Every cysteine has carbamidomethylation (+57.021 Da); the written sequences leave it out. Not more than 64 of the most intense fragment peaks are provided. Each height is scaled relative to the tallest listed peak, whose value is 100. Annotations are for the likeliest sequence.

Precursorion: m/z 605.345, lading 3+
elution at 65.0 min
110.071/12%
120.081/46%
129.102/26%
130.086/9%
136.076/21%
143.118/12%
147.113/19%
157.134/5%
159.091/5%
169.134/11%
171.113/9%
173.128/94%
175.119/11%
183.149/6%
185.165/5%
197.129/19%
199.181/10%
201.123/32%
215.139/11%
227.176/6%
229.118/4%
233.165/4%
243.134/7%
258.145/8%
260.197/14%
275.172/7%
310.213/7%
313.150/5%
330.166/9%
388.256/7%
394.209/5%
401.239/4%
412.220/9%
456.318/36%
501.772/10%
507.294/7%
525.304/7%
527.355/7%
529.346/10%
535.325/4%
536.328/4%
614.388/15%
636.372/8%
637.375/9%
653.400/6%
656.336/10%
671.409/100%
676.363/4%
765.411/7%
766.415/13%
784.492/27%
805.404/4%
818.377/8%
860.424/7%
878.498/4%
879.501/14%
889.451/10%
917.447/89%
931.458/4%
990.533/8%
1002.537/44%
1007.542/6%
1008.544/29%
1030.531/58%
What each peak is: y_1 +K = 147.113, y_2 +I = 260.197, y_4 +PV = 456.318, y_5 +A = 527.355, y_6 +S = 614.388, y_7 +G = 671.409, y_8 +L = 784.492, b_6 = 656.336, b_8 +FG = 860.424, b_9 +G = 917.447, b_10 +L = 1030.531, y_1-NH3 = 130.086, y_7-H2O = 653.400, a_2 = 129.102, a_9 = 889.451, a_10 = 1002.537, int. GL-CO = 143.118, int. PV-CO = 169.134, int. GL = 171.113, int. PV = 197.129, int. LL-CO = 199.181, int. LL = 227.176, int. VE = 229.118, int. LGS = 258.145, int. PVI = 310.213, int. GSAP = 313.150, Imm-F = 120.081
First choice: VGDRVEFGGLLGSAPVIK, probability 0.99
Calculated mass: 1813.0098 Da; Observed mass: 1813.013 Da; Residues the ladder does not order: V1-E6, F7-G8, P15-V16
Probable co-eluting peptide: SIELETFLQK [z=2] - b_2 = 201.123, y_2 = 275.172, b_3 = 330.166, y_3 = 388.256, y_4 = 535.325, y_5 = 636.372, y_6 = 765.411, y_7 = 878.498, y_8 = 1007.542

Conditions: The peptides come from proteins digested with trypsin. The peptide ions were fragmented by HCD; the mass spectrometer was Orbitrap Exploris 480.